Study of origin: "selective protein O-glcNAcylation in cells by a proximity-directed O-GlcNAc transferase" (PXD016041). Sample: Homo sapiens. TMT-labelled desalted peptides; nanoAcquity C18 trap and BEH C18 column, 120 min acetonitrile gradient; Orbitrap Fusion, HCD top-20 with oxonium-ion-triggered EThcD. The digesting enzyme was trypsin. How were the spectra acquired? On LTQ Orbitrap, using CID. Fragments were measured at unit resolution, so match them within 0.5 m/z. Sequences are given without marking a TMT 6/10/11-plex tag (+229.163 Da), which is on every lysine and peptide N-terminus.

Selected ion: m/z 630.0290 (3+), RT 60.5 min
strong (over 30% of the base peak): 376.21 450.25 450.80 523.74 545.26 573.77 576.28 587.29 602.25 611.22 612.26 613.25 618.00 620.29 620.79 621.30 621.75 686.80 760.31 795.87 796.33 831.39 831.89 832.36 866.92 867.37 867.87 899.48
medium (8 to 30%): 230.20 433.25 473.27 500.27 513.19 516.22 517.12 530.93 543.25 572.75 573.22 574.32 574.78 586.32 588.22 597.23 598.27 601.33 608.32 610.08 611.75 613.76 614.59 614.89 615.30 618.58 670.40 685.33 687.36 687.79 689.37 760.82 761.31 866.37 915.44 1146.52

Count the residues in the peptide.
Length: 13 residues.

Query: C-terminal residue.
Histidine, written H.

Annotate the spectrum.
866.92 b12++, 831.39 b11++, 795.87 b10++, 686.80 b8++, 573.77 b6++, 760.31 b9++, 587.29 b1, 450.80 b4++, 516.22 y5, 500.27 b5++, 588.22 b1 iso1

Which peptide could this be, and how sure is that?
KALEVFPEFAAAH, secure, 99%

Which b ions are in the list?
b1, b4, b5, b6, b8, b9, b10, b11 and b12.

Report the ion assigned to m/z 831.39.
It is b11++ at m/z 831.39: the first 11 residues (KALEVFPEFAA), charge 2+.

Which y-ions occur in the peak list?
y5.